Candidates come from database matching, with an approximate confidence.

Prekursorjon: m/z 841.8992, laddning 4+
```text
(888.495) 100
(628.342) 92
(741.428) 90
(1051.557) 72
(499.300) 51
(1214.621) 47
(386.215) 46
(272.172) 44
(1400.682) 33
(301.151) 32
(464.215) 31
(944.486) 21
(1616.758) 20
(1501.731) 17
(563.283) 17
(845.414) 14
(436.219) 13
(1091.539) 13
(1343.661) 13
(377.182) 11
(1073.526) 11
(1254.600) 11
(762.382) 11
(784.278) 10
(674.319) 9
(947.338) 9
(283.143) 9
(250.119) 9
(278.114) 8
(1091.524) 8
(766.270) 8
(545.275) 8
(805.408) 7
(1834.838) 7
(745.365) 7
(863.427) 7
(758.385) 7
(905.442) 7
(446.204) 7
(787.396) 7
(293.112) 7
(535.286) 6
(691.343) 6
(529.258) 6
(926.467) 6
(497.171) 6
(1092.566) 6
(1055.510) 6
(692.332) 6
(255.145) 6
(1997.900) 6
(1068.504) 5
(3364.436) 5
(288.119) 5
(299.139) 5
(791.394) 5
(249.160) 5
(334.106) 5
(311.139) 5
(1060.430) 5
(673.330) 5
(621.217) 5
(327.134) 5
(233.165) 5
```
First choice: SVNYVGAATVEYLYSMDTGEYYFLELNPR, near certain, 99%
PTMs: none; Chemical formula: C154H222N34O49S; Theoretical neutral mass: 3363.5646 Da; Precursor mass error: +0.9 ppm; Intensity explained: 88%; Bond coverage: 22 of 28; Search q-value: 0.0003; Neutral mass: 3363.568 Da; Order not fixed by the main ion series: S1-N3, G6-A7, V10-E11, S15-M16, P28-R29
Peak assignments: internal NY-28 = 250.119, y2-17 = 255.145, y2 = 272.172, internal NY = 278.114, b3-18 = 283.143, internal TGE = 288.119, internal EY = 293.112, internal YY-28 = 299.139, b3 = 301.151, internal YF = 311.139, internal YY = 327.134, internal SMD = 334.106, internal VNY = 377.182, y3 = 386.215, a4 = 436.219, b4-18 = 446.204, b4 = 464.215, internal YSMD = 497.171, y4 = 499.300, a5 = 535.286, b5-18 = 545.275, b5 = 563.283, y5 = 628.342, b7-18 = 673.330, b7-17 = 674.319, b7 = 691.343, y11-17(2+) = 692.332, y6 = 741.428, b8 = 762.382, b9-18 = 845.414, b9 = 863.427, y7 = 888.495, b10-18 = 944.486, y8 = 1051.557, b11-18 = 1073.526, b11 = 1091.539, y9 = 1214.621, b12 = 1254.600, y10 = 1343.661, y11 = 1400.682, y12 = 1501.731, y13 = 1616.758, y15 = 1834.838, y16 = 1997.900

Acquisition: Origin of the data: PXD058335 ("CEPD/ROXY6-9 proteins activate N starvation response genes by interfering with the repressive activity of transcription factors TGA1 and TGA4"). The sample originates from Arabidopsis thaliana. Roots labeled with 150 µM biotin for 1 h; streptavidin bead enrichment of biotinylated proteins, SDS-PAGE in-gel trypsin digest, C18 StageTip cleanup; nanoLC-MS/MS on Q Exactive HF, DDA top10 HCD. Sample details: strain: Col-0; material: root; treatment: biotin 150 µM, 1 h; extract: streptavidin pull-down of biotinylated proteins. For digestion, trypsin was used. The measurements were made on Q Exactive HF. Note that fragments of known charge are reported as if singly charged.